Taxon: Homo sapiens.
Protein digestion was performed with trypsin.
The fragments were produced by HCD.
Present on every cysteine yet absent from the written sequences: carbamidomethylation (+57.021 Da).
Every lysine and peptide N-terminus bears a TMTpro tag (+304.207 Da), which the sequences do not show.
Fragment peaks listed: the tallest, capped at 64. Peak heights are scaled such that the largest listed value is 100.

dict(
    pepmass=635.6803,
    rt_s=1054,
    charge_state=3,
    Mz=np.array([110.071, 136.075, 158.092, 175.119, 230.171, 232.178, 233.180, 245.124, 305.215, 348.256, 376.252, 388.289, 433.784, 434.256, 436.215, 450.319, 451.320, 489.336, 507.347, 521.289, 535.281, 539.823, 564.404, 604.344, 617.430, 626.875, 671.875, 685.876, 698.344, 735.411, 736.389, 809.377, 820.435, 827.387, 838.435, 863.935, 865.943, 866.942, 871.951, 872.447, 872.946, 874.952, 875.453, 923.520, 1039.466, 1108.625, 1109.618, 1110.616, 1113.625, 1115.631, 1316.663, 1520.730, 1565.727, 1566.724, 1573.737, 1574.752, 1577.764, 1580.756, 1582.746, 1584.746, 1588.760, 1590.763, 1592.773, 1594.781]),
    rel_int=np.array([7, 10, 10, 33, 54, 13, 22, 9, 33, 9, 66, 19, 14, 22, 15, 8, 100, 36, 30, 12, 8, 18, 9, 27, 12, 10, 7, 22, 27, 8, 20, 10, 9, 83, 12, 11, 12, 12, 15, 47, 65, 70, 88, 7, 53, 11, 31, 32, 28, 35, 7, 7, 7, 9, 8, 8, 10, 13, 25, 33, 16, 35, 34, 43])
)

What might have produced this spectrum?
EKPDEYVSSSR - confident

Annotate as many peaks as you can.
immonium Y 136.075, y1-17 158.092, y1 175.119, y2-17 245.124, intact tag 305.215, b2^2 433.784, b1 434.256, y4 436.215, y5 535.281, b4^2 539.823, b5^2 604.344, b6^2 685.876, y6 698.344, b7^2 735.411, y10^2 736.389, y7-18 809.377, y7 827.387, y9 1039.466

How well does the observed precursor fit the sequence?
The mass error is +2.8 ppm, as the calculated m/z is 635.6785.

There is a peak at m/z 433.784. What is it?
For m/z 433.784, the assignment is b2^2: the first 2 residues (EK), charge 2+.

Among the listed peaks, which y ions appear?
y1, y4, y5, y6, y7, y9 and y10.

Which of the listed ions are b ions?
b1, b2, b4, b5, b6 and b7.